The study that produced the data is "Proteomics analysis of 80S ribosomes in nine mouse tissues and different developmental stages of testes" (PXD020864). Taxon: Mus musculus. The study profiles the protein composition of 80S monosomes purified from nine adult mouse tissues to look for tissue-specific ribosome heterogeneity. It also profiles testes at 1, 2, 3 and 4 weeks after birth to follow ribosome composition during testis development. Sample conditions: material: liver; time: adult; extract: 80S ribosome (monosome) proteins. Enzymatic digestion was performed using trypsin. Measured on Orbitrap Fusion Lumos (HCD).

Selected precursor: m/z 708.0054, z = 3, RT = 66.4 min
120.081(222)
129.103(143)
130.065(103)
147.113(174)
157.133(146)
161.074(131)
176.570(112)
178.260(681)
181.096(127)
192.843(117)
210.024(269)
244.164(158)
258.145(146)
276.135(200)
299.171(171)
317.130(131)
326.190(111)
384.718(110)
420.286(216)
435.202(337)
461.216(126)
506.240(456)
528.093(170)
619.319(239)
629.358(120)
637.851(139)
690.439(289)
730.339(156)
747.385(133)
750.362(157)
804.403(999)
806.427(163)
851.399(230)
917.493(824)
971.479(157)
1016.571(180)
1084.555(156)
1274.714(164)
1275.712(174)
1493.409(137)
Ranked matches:
- GMQTQSAEC[+57.0215]LVIGQIAC[+57.0215]QK (confident)
Monoisotopic mass: 2121.0017 Da
Precursor mass error: -3.4 ppm
Explained intensity: 45%
Bond coverage: 9 of 18
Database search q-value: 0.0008
Observed mass: 2120.994 Da
Fragment matches:
129.103	y1-H2O
147.113	y1
161.074	a2
258.145	y2-NH3
299.171	internal-IGQ
317.130	b3
435.202	y3
506.240	y4
619.319	y5
747.385	y6
804.403	y7
917.493	y8
1016.571	y9